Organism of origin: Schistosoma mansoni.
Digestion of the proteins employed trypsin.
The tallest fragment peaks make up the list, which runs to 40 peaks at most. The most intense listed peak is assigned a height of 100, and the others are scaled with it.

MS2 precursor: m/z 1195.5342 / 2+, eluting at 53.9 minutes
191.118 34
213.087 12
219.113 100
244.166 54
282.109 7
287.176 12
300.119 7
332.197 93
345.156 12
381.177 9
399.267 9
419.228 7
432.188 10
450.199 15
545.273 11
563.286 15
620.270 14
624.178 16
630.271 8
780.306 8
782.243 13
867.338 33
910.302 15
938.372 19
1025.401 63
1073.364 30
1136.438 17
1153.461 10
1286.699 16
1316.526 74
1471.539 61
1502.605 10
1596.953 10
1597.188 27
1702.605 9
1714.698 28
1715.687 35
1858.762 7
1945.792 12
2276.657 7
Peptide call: AFIISGSPDSVYQSASC(cam)TC(cam)DPK - 99%
Elemental formula: C101H156N26O37S2
Precursor error: -1.2 ppm
Backbone bonds with an ion: 13 of 21
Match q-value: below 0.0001
Protein: GMP synthase (glutamine-hydrolyzing) (G4M0Y0)
Order not shown by the fragments: A1-F2, G6-S7, P8-V11, T18-D20, P21-K22
Ions assigned: a2 191.12, internal PD 213.09, b2 219.11, y2 244.17, internal SPD-18 282.11, internal SPD 300.12, b3 332.20, internal YQSA 450.20, y5 620.27, y6 780.31, y7 867.34, y8 938.37, y9 1025.40, y10-17 1136.44, y10 1153.46, y11 1316.53, y15 1714.70, y15 isotope 1715.69, y17 1858.76, y18 1945.79